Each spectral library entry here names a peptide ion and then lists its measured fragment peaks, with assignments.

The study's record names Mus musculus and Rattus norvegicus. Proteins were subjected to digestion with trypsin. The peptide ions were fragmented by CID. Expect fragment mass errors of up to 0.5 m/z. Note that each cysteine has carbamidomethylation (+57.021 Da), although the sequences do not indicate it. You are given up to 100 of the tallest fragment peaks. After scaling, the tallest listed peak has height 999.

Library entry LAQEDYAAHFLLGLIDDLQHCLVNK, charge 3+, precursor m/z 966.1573
594.0 91
621.5 93
623.5 74
633.4 73 y5
660.8 87
678.4 154
687.5 79
700.0 73
715.9 105
734.7 94 y12++
736.8 134
749.5 88
763.1 158 y13++ or b14-H2O++
770.5 211 y6
771.5 87 y6 13C
781.4 82
791.6 116
812.1 78
819.7 198 y14++ or b15-H2O++
829.6 92
844.4 106 b8-H2O
862.6 130
865.6 108
866.7 91
876.6 93
882.5 130
893.7 72
898.5 88 y7
899.4 999
900.2 159
905.6 444
909.8 71
910.7 180
916.1 73
929.0 269
935.5 72
938.8 182
974.6 96
992.7 129
993.5 161 y8-H2O
999.8 87
1001.1 122
1011.7 109 y8
1013.8 94
1018.5 444 y17++
1019.2 139
1036.8 82
1041.4 95
1045.7 68
1053.5 112 y18++
1054.3 397
1057.5 69
1089.8 586
1090.6 69
1104.9 94
1124.3 89
1126.6 146 y9
1127.7 101 y9 13C
1133.0 114
1146.7 86 b10
1162.7 106
1168.0 78
1169.0 89
1171.1 519 y20++
1171.9 142
1172.8 119
1213.1 218
1214.0 84
1214.9 135
1219.1 98
1219.9 257
1220.7 86
1224.7 123
1225.7 107
1227.3 107
1228.6 354 y21++
1229.4 228
1241.8 237
1242.7 251
1243.6 92
1259.8 139
1260.8 111
1269.4 68 b22++
1270.3 94
1284.5 295
1293.5 552
1305.4 130
1319.1 237
1319.8 209
1329.6 72
1348.6 158
1349.6 92
1354.7 87 y11
1373.8 106
1375.0 89
1376.5 268
1429.8 68 b13
1431.0 78
1524.9 109 y13
1525.9 126 y13 13C
Chance of being right: 0.99